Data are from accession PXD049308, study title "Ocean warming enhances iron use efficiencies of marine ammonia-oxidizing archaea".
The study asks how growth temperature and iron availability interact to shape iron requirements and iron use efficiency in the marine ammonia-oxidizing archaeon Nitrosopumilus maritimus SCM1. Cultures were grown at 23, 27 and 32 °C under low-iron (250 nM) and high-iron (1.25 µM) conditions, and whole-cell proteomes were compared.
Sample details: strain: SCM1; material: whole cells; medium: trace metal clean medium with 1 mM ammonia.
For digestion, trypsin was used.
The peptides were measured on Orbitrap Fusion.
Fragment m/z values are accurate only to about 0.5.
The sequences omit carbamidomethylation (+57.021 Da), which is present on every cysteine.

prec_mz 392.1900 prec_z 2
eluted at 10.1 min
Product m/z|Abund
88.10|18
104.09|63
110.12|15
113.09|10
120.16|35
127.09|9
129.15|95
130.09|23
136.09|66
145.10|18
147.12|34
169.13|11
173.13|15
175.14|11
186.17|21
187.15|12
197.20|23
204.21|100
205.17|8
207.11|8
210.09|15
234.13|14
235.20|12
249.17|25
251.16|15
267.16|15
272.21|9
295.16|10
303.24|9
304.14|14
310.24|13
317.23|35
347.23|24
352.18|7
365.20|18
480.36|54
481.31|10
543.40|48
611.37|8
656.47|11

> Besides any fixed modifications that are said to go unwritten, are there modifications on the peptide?
No, none to report.

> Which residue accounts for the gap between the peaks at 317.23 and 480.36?
Between the peaks lies a gap of 163.13, matching tyrosine (Y), for which the residue mass is 163.06.

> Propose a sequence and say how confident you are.
DGMYIGK - very strong

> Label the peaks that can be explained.
147.12: y_1; 204.21: y_2; 317.23: y_3; 480.36: y_4; 611.37: y_5; 173.13: b_2; 304.14: b_3; 129.15: y_1-H2O; 186.17: y_2-H2O; 88.10: a_1; 145.10: a_2; 104.09: imm M; 136.09: imm Y; 481.31: y_4 13C

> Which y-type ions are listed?
y1, y2, y3, y4 and y5.